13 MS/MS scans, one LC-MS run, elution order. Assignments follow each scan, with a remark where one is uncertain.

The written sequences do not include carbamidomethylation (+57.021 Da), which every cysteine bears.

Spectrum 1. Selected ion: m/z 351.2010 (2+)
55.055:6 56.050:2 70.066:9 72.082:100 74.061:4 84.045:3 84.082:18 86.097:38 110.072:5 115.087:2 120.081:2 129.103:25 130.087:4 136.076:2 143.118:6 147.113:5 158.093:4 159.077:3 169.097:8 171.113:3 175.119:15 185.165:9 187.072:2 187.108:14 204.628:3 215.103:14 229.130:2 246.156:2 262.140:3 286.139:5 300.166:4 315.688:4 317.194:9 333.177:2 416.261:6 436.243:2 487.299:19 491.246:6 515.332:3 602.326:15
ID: VDAVAAR (95%)
Formula: C29H52N10O10
Matched peaks: y1 at 175.119 | y2 at 246.156 | y3 at 317.194 | y4 at 416.261 | y5 at 487.299 | y6 at 602.326 | b2 at 215.103 | b3 at 286.139 | y1-NH3 at 158.093 | y2-NH3 at 229.130 | y3-NH3 at 300.166 | a2 at 187.108 | AV-CO internal at 143.118 | DA-CO internal at 159.077 | AV internal at 171.113 | DA internal at 187.072 | immonium V at 72.082

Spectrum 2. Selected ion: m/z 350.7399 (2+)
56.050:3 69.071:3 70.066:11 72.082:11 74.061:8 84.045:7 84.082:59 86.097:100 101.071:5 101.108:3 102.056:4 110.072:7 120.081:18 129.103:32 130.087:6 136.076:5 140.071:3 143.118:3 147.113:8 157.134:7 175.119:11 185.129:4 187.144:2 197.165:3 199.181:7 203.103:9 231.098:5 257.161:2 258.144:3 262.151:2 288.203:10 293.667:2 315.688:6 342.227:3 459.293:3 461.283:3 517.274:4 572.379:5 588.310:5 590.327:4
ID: no peptide assigned

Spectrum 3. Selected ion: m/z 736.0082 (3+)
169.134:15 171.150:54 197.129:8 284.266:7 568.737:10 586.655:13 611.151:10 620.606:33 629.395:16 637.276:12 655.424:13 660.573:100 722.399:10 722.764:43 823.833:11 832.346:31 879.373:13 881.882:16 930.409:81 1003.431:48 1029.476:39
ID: unassigned

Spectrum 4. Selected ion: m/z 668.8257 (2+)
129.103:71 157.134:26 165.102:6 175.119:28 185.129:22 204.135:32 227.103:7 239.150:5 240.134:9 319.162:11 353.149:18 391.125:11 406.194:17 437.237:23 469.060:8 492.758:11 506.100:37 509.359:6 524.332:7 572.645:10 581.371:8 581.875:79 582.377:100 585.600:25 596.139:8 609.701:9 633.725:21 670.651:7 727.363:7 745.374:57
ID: unassigned

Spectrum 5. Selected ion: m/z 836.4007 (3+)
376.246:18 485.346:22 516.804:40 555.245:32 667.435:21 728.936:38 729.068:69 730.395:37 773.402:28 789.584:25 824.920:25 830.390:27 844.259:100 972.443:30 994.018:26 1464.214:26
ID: no confident match

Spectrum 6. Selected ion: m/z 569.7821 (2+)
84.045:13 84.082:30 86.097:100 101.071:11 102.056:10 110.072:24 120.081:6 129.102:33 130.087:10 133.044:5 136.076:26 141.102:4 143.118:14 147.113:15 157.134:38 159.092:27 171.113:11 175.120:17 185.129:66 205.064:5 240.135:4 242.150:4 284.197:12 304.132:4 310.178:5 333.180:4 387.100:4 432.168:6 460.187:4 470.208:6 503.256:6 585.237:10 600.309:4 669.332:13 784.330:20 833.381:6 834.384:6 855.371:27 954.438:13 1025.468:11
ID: unidentified

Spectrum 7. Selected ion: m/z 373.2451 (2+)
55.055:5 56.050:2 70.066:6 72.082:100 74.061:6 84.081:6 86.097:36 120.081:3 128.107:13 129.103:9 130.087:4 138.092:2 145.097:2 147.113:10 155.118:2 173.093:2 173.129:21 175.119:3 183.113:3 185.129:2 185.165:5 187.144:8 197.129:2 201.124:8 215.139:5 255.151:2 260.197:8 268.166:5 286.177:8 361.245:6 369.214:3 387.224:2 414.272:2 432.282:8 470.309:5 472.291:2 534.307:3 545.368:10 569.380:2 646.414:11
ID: VTLATLK (95%)
Formula: C34H64N8O10
Source protein: Nucleophosmin (Npm1, Q61937)
Matched peaks: y1 at 147.113 | y2 at 260.197 | y3 at 361.245 | y4 at 432.282 | y5 at 545.368 | y6 at 646.414 | b2 at 201.124 | y1-H2O at 129.103 | y1-NH3 at 130.087 | y4-H2O at 414.272 | b2-H2O at 183.113 | a2 at 173.129 | AT-CO internal at 145.097 | AT internal at 173.093 | LA internal at 185.129 | TL-CO internal at 187.144 | TL-H2O internal at 197.129 | TL internal at 215.139 | TLA-H2O internal at 268.166 | TLA internal at 286.177 | TLAT internal at 387.224 | immonium V at 72.082 | immonium T at 74.061 | immonium K-NH3 at 84.081 | immonium L/I at 86.097

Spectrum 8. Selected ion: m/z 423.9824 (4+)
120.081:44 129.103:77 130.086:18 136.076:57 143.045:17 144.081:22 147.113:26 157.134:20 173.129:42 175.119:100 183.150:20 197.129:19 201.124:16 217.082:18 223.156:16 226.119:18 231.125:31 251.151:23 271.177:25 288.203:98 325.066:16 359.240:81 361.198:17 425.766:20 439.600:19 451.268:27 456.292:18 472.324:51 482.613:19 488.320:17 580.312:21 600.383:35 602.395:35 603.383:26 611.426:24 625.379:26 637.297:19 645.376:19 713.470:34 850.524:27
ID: unassigned

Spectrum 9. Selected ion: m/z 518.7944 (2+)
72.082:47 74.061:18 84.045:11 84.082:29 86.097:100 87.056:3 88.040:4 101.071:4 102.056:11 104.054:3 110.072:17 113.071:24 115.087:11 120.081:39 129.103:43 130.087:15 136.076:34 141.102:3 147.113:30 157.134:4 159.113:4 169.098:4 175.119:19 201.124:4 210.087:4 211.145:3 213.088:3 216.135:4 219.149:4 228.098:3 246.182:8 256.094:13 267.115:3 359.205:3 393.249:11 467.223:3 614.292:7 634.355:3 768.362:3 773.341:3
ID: not identified

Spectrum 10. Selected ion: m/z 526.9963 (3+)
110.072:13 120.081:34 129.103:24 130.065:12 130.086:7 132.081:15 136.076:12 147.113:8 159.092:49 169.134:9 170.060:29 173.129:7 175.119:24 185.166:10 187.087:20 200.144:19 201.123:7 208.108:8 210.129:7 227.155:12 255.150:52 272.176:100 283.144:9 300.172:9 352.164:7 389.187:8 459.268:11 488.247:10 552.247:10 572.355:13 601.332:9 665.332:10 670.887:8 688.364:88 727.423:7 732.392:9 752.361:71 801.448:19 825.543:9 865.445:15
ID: unassigned

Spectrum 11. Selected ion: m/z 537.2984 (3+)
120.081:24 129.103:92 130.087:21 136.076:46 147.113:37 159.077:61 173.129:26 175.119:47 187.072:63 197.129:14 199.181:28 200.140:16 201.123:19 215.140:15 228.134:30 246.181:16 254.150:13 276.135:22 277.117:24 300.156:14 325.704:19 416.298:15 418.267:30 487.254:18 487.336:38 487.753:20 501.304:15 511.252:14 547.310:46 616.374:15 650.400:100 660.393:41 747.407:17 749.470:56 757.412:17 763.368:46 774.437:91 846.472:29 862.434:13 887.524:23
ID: no reliable match

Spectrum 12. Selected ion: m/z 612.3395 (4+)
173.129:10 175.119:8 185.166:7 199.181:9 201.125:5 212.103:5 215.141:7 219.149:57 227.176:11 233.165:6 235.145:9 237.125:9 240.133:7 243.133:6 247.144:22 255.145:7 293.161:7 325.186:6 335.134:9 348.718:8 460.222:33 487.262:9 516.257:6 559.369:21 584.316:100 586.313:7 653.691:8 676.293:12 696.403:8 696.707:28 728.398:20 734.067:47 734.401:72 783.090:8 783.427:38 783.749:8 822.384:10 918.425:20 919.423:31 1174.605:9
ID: no confident match

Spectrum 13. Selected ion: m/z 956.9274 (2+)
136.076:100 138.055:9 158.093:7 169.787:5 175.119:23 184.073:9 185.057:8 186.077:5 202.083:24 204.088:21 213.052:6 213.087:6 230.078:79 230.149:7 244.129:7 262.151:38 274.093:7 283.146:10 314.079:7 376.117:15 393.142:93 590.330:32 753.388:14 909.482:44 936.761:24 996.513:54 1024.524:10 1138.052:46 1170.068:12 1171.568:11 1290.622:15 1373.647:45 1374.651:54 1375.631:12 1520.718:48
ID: no confident match

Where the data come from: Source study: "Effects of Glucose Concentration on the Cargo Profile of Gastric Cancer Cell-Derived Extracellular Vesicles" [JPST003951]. Sample origin: Mus musculus. Sample details: strain: GAN-KP gastric cancer cells; material: extracellular vesicles from conditioned medium. Enzyme: trypsin. MS instrument: Q Exactive.